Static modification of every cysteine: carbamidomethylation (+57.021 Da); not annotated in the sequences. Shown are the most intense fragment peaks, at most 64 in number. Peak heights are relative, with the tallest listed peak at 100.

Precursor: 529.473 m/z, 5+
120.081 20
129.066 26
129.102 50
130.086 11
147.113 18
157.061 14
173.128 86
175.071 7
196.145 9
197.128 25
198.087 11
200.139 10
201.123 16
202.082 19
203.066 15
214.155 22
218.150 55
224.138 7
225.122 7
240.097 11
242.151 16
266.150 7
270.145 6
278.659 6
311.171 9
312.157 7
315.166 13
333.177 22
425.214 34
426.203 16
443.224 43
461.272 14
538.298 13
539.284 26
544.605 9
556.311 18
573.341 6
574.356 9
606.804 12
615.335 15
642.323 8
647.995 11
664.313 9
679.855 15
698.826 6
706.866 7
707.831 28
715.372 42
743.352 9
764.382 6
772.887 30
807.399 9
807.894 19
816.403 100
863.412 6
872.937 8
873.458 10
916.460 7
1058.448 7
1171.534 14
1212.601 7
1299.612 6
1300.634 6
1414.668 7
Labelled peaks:
ion	m/z
y1-H2O	129.102
y1-NH3	130.086
y1	147.113
int(SD-CO)	175.071
y2-H2O	200.139
y2-NH3	201.123
int(SN)	202.082
int(SD)	203.066
a2	214.155
y2	218.150
b2-H2O	224.138
b2-NH3	225.122
b2	242.151
b3-H2O	311.171
b3-NH3	312.157
y3-H2O	315.166
y3	333.177
b4-H2O	425.214
b4	443.224
y4	461.272
b5-H2O	538.298
b5-NH3	539.284
y15 3+	544.605
b5	556.311
y5	574.356
y11 2+	615.335
y12 2+	679.855
y13-NH3 2+	706.866
y13 2+	715.372
y14 2+	772.887
y15-H2O 2+	807.399
y15-NH3 2+	807.894
y15 2+	816.403
y16 2+	872.937
y17 2+	916.460
b13	1414.668
Interpretation: QISNLQQSISDAEQRGENALKDAK
Certainty: confident
Could also be: none
Mods: none; Elemental formula: C108H183N35O42; Monoisotopic mass: 2642.3260 Da; Explained intensity: 65%; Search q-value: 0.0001; Source protein: Keratin, type II cytoskeletal 1 (KRT1, P04264); Location: 418-441; Species: Homo sapiens; Observed mass: 2642.329 Da

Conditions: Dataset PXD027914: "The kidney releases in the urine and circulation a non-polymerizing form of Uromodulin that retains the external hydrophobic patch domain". Organism(s): Homo sapiens. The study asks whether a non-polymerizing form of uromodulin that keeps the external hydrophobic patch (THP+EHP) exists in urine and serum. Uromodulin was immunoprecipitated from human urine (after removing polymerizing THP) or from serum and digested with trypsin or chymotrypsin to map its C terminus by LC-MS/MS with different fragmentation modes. Recorded for this sample: material: urine; method: Orbitrap Exploris 480, FAIMS 3 compensation voltages, 180 min gradient. enzyme=trypsin. MS2 fragmentation method: HCD.